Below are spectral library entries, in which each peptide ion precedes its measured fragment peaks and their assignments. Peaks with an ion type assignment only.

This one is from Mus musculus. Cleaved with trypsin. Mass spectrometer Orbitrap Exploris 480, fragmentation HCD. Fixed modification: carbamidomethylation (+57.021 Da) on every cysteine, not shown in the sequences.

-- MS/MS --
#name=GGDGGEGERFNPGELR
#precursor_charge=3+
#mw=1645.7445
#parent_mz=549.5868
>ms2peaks
(115.050 m/z, 0.45) "b2"
(120.081 m/z, 0.44) "imm. F"
(175.119 m/z, 0.64) "y1"
(230.077 m/z, 0.27) "b3"
(288.203 m/z, 0.48) "y2"
(474.267 m/z, 0.19) "y4"
(571.320 m/z, 0.61) "y5"
(587.802 m/z, 0.81) "y10^2"
(652.323 m/z, 0.29) "y11^2"
(680.832 m/z, 0.46) "y12^2"
(709.343 m/z, 1.00) "y13^2"
(766.859 m/z, 0.27) "y14^2"
Match probability: 99%

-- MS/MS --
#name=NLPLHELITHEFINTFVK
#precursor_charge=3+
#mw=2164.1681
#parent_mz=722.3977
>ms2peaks
(110.071 m/z, 0.82) "imm. H"
(120.081 m/z, 0.97) "imm. F"
(129.102 m/z, 0.56) "y1-H2O"
(130.086 m/z, 0.21) "y1-NH3"
(147.113 m/z, 0.34) "y1"
(183.149 m/z, 0.22) "LP-CO internal"
(200.139 m/z, 1.00) "a2"
(211.143 m/z, 0.09) "LP internal"
(215.139 m/z, 0.10) "IT internal"
(228.134 m/z, 0.15) "b2"
(243.133 m/z, 0.11) "EL internal"
(246.181 m/z, 0.14) "y2"
(251.151 m/z, 0.08) "LH internal"
(267.108 m/z, 0.13) "HE internal"
(348.202 m/z, 0.11) "PLH internal"
(477.243 m/z, 0.14) "PLHE internal"
(590.330 m/z, 0.15) "y5-H2O"
(608.343 m/z, 0.11) "y5"
(609.325 m/z, 0.15) "y10-H2O^2"
(646.687 m/z, 0.08) "y16^3"
(647.021 m/z, 0.10) "y16^3 13C"
(703.415 m/z, 0.10) "y6-H2O"
(704.395 m/z, 0.14) "y6-NH3"
(864.460 m/z, 0.20) "y14^2"
(868.496 m/z, 0.14) "y7"
(930.536 m/z, 0.08) "b8"
(969.523 m/z, 0.14) "y16^2"
(997.532 m/z, 0.17) "y8"
(1134.590 m/z, 0.09) "y9"
(1217.631 m/z, 0.08) "y10-H2O"
(1235.642 m/z, 0.13) "y10"
Match probability: 99%